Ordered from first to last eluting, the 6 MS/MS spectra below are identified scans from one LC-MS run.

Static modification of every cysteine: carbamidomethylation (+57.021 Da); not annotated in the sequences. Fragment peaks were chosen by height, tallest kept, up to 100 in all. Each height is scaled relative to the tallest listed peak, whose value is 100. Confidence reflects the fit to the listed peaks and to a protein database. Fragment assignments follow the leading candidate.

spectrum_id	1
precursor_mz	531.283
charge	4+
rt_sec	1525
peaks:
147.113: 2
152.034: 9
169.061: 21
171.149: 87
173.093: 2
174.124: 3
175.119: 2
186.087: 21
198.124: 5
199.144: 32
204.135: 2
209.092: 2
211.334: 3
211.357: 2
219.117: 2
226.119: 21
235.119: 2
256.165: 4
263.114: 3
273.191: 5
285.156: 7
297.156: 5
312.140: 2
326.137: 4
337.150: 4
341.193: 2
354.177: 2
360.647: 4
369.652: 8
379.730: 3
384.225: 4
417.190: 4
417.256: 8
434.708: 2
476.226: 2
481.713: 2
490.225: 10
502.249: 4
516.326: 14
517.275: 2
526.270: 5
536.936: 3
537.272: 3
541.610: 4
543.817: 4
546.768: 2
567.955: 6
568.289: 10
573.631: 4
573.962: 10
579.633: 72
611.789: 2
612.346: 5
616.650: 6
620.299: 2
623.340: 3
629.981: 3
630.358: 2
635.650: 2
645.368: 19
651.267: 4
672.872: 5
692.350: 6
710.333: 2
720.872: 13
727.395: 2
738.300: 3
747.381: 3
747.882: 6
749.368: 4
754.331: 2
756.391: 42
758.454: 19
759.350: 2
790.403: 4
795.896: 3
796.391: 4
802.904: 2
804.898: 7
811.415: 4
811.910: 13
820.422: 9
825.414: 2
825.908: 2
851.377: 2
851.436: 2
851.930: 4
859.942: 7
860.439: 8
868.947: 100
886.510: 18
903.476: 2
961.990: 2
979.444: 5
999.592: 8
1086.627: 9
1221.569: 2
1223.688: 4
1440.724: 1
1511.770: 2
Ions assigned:
m/z 868.947: y15++
m/z 171.149: a2
m/z 579.633: y15+++
m/z 756.391: y13++
m/z 199.144: b2
m/z 186.087: int GQ
m/z 226.119: int QP
m/z 758.454: y6
m/z 645.368: y5
m/z 886.510: y7
m/z 516.326: y4
m/z 811.910: y14-NH3++
m/z 720.872: y12++
m/z 1086.627: y9
m/z 820.422: y14++
m/z 860.439: y15-NH3++
m/z 999.592: y8
m/z 417.256: y3
m/z 859.942: y15-H2O++
m/z 285.156: int VGQ
m/z 747.882: y13-NH3++
m/z 297.156: int PQA
m/z 198.124: int QP-CO
m/z 612.346: y10++
m/z 256.165: b3
m/z 811.415: y14-H2O++
m/z 651.267: int PQAGCH
m/z 1223.688: y10
m/z 543.817: y9++
m/z 384.225: b4
m/z 747.381: y13-H2O++
m/z 379.730: y6++
m/z 1511.770: y13
m/z 354.177: int QPQ
m/z 147.113: y1
Suggested sequence: VVGQPQAGCHSLQLEVNRK with an M+2 precursor
Estimated confidence: near certain
Alternatives: nothing close
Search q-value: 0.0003

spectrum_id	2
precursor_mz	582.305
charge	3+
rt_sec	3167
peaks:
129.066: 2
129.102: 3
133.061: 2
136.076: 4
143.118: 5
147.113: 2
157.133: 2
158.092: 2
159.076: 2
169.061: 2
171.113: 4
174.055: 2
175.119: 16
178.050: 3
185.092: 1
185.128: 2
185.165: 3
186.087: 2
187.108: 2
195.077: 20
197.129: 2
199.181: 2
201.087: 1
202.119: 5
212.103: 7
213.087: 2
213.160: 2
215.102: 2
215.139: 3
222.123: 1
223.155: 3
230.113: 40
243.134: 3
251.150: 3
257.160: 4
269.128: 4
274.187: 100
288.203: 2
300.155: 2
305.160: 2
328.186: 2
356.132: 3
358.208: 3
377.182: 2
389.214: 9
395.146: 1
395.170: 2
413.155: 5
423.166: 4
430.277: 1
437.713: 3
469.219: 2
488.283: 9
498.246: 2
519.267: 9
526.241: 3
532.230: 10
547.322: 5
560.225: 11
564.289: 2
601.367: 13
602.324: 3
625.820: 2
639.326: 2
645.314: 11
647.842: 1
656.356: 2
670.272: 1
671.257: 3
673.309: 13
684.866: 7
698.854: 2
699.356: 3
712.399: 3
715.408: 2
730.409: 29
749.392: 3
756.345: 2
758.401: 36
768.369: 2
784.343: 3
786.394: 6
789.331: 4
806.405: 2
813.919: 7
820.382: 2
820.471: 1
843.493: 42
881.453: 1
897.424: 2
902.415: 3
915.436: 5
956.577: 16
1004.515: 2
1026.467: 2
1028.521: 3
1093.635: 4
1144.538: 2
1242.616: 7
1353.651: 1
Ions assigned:
m/z 274.187: y2
m/z 843.493: y7
m/z 230.113: b2
m/z 758.401: y12++
m/z 730.409: y6
m/z 956.577: y8
m/z 175.119: y1
m/z 601.367: y5
m/z 560.225: int FGW(diox)H
m/z 389.214: y3
m/z 488.283: y4
m/z 212.103: b2-H2O
m/z 684.866: y11++
m/z 813.919: y13-NH3++
m/z 202.119: a2
m/z 547.322: y9++
m/z 413.155: int GW(diox)H
m/z 789.331: b6
m/z 1093.635: y9
m/z 423.166: int FGW(diox)
m/z 257.160: y2-NH3
m/z 243.134: int IE
m/z 526.241: int GW(diox)HI
m/z 251.150: int HI
m/z 215.139: int IE-CO
m/z 749.392: y12-H2O++
m/z 185.165: int LV-CO
m/z 712.399: y6-H2O
m/z 902.415: b7
m/z 223.155: int HI-CO
m/z 215.102: int VD
m/z 656.356: y10++
m/z 158.092: y1-NH3
m/z 213.087: b2-NH3
m/z 187.108: int VD-CO
m/z 395.170: b6++
m/z 377.182: b3
m/z 1144.538: b9
m/z 469.219: int W(diox)HI
m/z 213.160: int LV
m/z 328.186: int LVD
m/z 647.842: y10-NH3++
Suggested sequence: TQFGW(diox)HIIELVDVR
Estimated confidence: very likely
Alternatives: nothing close
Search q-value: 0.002

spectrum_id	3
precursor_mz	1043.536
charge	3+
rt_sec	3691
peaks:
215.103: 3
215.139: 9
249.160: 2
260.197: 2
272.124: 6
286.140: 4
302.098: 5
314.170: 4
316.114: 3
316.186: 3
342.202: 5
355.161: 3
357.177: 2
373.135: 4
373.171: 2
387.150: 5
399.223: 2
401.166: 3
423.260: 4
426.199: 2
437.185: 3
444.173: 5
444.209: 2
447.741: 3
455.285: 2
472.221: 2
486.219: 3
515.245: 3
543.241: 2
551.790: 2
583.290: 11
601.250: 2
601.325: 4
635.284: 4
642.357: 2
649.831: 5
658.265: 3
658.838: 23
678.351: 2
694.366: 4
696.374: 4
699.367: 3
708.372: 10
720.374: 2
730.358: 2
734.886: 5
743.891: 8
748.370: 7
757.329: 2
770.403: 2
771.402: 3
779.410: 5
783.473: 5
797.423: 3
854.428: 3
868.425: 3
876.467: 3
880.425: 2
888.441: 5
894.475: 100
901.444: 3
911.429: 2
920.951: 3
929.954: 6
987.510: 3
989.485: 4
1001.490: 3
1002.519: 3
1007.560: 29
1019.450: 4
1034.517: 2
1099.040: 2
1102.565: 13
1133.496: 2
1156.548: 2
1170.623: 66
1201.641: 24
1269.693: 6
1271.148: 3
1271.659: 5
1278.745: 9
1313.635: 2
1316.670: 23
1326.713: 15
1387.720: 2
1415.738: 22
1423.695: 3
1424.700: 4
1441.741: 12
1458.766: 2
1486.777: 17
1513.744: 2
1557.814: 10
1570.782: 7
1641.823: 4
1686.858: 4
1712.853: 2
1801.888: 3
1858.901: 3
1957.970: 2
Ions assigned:
m/z 894.475: y7
m/z 1170.623: y9
m/z 1007.560: y8
m/z 1201.641: b11
m/z 658.838: b12++
m/z 1316.670: b12
m/z 1415.738: b13
m/z 1486.777: b14
m/z 1326.713: y11
m/z 1102.565: b10
m/z 1441.741: y12
m/z 583.290: y4
m/z 708.372: b13++
m/z 1557.814: b15
m/z 215.139: b2
m/z 743.891: b14++
m/z 748.370: int PTLCYL
m/z 1570.782: y13
m/z 1269.693: y10
m/z 272.124: int AAE
m/z 929.954: b18++
m/z 734.886: b14-H2O++
m/z 387.150: int AAEN(deam)
m/z 888.441: b8
m/z 779.410: b15++
m/z 649.831: b12-H2O++
m/z 302.098: int EN(deam)G
m/z 696.374: y5
m/z 286.140: int DVA
m/z 1641.823: y14
m/z 373.135: int AEN(deam)G
m/z 635.284: int PTLCY
m/z 1686.858: b16
m/z 314.170: int VDV
m/z 601.325: b11++
m/z 423.260: y3
m/z 989.485: b9
m/z 920.951: b18-H2O++
m/z 1858.901: b18
m/z 1801.888: b17
m/z 876.467: y7-H2O
m/z 797.423: y6
m/z 316.186: b3
m/z 901.444: b17++
m/z 437.185: int LCY
m/z 316.114: int EEG
m/z 401.166: int EN(deam)GV
m/z 699.367: b13-H2O++
m/z 215.103: int VD
m/z 447.741: y7++
m/z 1712.853: y15
m/z 260.197: y2
m/z 551.790: b10++
m/z 399.223: b4-H2O
m/z 1957.970: b19
m/z 472.221: int PTLC
m/z 770.403: b15-H2O++
m/z 357.177: int DVAA
Suggested sequence: TLTTEEGRTLVDVAAEN(deam)GVYIPTLCYLK with an M+1 precursor
Estimated confidence: very likely
Alternatives: nothing close

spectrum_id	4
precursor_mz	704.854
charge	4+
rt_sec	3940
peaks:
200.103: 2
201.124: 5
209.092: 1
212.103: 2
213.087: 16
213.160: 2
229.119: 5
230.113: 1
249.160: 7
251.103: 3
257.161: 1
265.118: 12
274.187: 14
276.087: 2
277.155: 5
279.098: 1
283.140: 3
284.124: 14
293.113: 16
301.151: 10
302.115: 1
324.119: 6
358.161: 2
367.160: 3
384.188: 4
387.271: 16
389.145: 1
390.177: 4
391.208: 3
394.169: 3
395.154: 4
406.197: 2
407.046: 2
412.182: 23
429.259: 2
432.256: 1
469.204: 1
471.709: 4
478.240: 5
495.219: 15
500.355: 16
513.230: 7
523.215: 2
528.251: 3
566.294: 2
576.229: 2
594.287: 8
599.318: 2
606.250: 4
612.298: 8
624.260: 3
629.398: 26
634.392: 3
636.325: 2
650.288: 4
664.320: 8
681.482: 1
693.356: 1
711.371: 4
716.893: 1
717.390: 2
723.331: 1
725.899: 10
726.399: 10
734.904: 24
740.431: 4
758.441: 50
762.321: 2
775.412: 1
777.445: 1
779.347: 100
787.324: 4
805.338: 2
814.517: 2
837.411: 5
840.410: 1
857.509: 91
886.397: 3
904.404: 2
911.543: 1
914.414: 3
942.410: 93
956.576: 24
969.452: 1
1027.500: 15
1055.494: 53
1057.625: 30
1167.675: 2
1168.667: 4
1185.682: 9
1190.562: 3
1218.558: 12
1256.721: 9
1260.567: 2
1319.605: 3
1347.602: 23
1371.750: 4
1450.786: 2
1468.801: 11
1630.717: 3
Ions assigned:
m/z 779.347: b6
m/z 942.410: b7
m/z 857.509: y7
m/z 1055.494: b8
m/z 758.441: y6
m/z 1057.625: y9
m/z 629.398: y5
m/z 734.904: y13++
m/z 956.576: y8
m/z 412.182: int PDAQ
m/z 1347.602: b10
m/z 387.271: y3
m/z 213.087: int PD
m/z 500.355: y4
m/z 293.113: int YE
m/z 1027.500: a8
m/z 274.187: y2
m/z 284.124: int PDA
m/z 265.118: int YE-CO
m/z 1218.558: b9
m/z 1468.801: y13
m/z 726.399: y13-H2O++ iso1
m/z 301.151: int AQT
m/z 725.899: y13-H2O++
m/z 1185.682: y10
m/z 1256.721: y11
m/z 612.298: int PDAQTV
m/z 664.320: b5
m/z 249.160: int YI-CO
m/z 513.230: int PDAQT
m/z 201.124: int TV
m/z 478.240: b4
m/z 277.155: int YI
m/z 229.119: int VE
m/z 471.709: b7++
m/z 390.177: b6++
m/z 740.431: y6-H2O
m/z 1371.750: y12
m/z 1168.667: y10-NH3
m/z 283.140: int AQT-H2O
m/z 391.208: b3
m/z 528.251: b8++
m/z 1630.717: b13
m/z 1190.562: a9
m/z 1319.605: a10
m/z 251.103: int YS
m/z 914.414: a7
m/z 406.197: int IYE
m/z 212.103: int QT-H2O
m/z 1167.675: y10-H2O
m/z 200.103: int AQ
m/z 762.321: b6-NH3
m/z 429.259: y7++
m/z 358.161: int VEE
m/z 1450.786: y13-H2O
m/z 636.325: a5
m/z 213.160: int LV
m/z 279.098: int DY
m/z 257.161: y2-NH3
m/z 302.115: int WD
m/z 230.113: int QT
m/z 389.145: int SWD
Suggested sequence: RAYSWDYIYEPDAQTVVEELLVR with an M+1 precursor
Estimated confidence: near certain
Alternatives: nothing close
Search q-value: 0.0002

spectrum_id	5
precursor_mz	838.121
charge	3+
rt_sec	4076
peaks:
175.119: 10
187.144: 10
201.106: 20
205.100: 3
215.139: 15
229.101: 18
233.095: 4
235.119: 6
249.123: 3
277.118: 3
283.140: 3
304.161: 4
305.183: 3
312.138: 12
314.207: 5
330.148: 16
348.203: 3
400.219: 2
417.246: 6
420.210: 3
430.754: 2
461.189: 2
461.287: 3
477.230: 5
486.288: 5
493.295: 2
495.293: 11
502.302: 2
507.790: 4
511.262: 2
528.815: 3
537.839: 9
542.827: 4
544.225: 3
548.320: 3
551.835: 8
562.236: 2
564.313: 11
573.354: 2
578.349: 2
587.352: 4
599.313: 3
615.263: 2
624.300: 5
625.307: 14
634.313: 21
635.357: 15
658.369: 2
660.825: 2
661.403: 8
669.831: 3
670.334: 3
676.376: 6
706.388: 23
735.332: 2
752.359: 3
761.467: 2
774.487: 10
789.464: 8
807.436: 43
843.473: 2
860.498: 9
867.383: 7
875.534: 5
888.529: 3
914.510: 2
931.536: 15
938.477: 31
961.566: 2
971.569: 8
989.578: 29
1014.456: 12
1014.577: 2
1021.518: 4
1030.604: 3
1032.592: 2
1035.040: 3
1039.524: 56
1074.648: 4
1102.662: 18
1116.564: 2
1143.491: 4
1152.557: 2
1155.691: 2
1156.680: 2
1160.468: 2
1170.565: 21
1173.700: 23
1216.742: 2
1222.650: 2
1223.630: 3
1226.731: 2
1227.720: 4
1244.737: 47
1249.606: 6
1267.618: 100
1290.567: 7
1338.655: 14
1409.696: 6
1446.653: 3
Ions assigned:
m/z 1267.618: y11
m/z 1039.524: y9
m/z 1244.737: b12
m/z 807.436: y7
m/z 938.477: y8
m/z 989.578: b9
m/z 1173.700: b11
m/z 706.388: y6
m/z 634.313: y11++
m/z 1170.565: y10
m/z 201.106: int PM-CO
m/z 229.101: int PM
m/z 1102.662: b10
m/z 330.148: int PMT
m/z 215.139: b2
m/z 635.357: y5
m/z 1338.655: y12
m/z 625.307: y11-H2O++
m/z 312.138: int PMT-H2O
m/z 564.313: y4
m/z 495.293: b9++
m/z 187.144: a2
m/z 175.119: y1
m/z 774.487: b7
m/z 551.835: b10++
m/z 661.403: b6
m/z 971.569: b9-H2O
m/z 1249.606: y11-H2O
m/z 676.376: int PHLLTN
m/z 235.119: int PH
m/z 417.246: y3
m/z 1409.696: y13
m/z 486.288: b9-H2O++
m/z 875.534: b8
m/z 314.207: b3
m/z 587.352: b11++
m/z 1021.518: y9-H2O
m/z 1227.720: b12-NH3
m/z 304.161: y2
m/z 542.827: b10-H2O++
m/z 233.095: int MT
m/z 348.203: int PHL
m/z 461.287: int PHLL
m/z 670.334: y12++ iso1
m/z 669.831: y12++
m/z 205.100: int MT-CO
m/z 548.320: b5
m/z 1155.691: b11-H2O
m/z 511.262: y9-H2O++
m/z 1156.680: b11-NH3
m/z 461.189: int PMTM
m/z 1226.731: b12-H2O
m/z 562.236: int PMTMT
m/z 1216.742: a12
m/z 1152.557: y10-H2O
m/z 578.349: b11-H2O++
m/z 400.219: y3-NH3
m/z 660.825: y12-H2O++
Suggested sequence: TLVPHLLTNLAAPMTMTAAFLER with an M+1 precursor
Estimated confidence: near certain
Alternatives: nothing close
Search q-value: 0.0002

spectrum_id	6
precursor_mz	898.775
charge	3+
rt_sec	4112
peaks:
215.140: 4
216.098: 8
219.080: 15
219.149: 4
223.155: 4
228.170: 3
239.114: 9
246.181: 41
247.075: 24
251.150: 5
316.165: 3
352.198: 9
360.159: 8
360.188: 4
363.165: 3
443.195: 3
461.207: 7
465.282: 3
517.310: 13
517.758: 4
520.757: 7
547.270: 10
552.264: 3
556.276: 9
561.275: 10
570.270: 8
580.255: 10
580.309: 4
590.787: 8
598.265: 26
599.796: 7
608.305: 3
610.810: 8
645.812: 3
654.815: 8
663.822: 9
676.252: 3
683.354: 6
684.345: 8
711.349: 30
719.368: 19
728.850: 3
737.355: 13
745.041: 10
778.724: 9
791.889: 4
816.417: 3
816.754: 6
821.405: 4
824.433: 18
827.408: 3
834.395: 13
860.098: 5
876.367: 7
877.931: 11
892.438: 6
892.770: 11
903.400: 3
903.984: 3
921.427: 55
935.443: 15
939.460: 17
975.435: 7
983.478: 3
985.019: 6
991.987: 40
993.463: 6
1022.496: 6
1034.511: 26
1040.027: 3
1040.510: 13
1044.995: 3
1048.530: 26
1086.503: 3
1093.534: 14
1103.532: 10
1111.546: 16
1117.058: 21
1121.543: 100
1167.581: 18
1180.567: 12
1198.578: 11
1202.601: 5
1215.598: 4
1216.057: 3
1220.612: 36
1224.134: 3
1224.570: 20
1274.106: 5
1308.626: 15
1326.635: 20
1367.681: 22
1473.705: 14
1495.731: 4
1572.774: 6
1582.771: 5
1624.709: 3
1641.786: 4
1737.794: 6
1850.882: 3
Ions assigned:
m/z 1121.543: y10
m/z 921.427: y8
m/z 246.181: y2
m/z 991.987: y18++
m/z 1220.612: y11
m/z 711.349: b6
m/z 598.265: b5
m/z 1034.511: y9
m/z 1048.530: y19++
m/z 247.075: b2
m/z 1367.681: y12
m/z 1117.058: y20++
m/z 1326.635: b12
m/z 1224.570: b22++
m/z 719.368: y6
m/z 824.433: b7
m/z 1167.581: y21++
m/z 939.460: b8
m/z 1111.546: b10
m/z 935.443: y17++
m/z 219.080: a2
m/z 1308.626: b12-H2O
m/z 1473.705: b13
m/z 1093.534: b10-H2O
m/z 1040.510: b9
m/z 517.310: y4
m/z 737.355: b13++
m/z 834.395: y7
m/z 1180.567: b11-H2O
m/z 1198.578: b11
m/z 892.770: precursor-NH3+++
m/z 877.931: y16++
m/z 580.255: b5-H2O
m/z 547.270: b10-H2O++
m/z 1103.532: y10-H2O
m/z 561.275: y10++
m/z 556.276: b10++
m/z 778.724: y21+++
m/z 663.822: b12++
m/z 239.114: int TH
m/z 352.198: int ITH
m/z 216.098: int SQ
m/z 360.159: b3
m/z 570.270: a5
m/z 610.810: y11++
m/z 684.345: y12++
m/z 590.787: b11-H2O++
m/z 654.815: b12-H2O++
m/z 461.207: b4
m/z 520.757: b9++
m/z 599.796: b11++
m/z 683.354: a6
m/z 1022.496: b9-H2O
m/z 1572.774: b14
m/z 892.438: precursor-H2O+++
m/z 816.754: y22+++ iso1
m/z 1582.771: y14
m/z 860.098: y23+++
m/z 251.150: int HI
m/z 1274.106: b23++
m/z 1202.601: y11-H2O
m/z 791.889: y14++
m/z 360.188: y6++
m/z 215.140: int IT
m/z 821.405: b15-H2O++
m/z 517.758: y9++
m/z 1641.786: b15-H2O
m/z 223.155: int HI-CO
m/z 1495.731: y13
m/z 465.282: int ITHI
m/z 1216.057: b22-NH3++
m/z 816.417: y22+++
m/z 827.408: y15++
m/z 983.478: y18-NH3++
m/z 443.195: b4-H2O
m/z 363.165: int SQF
m/z 1224.134: y22++
m/z 552.264: y10-H2O++
m/z 228.170: y2-H2O
Suggested sequence: DMITHILDTASQFVSLSDSDRDVK with an M+1 precursor
Estimated confidence: near certain
Alternatives: nothing close
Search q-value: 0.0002

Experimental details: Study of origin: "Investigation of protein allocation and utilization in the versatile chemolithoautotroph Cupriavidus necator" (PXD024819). The material is from Cupriavidus necator H16. Sample details: strain: H16 (DSM 428); genome: GCA_000009285.2; material: whole cells; setting: chemostat steady state; medium: minimal medium, ammonium limitation (fructose carbon source); dilution rate: 0.20 per hour. Peptides were produced with trypsin as the protease. Instrument: Q Exactive HF (fragmentation by HCD).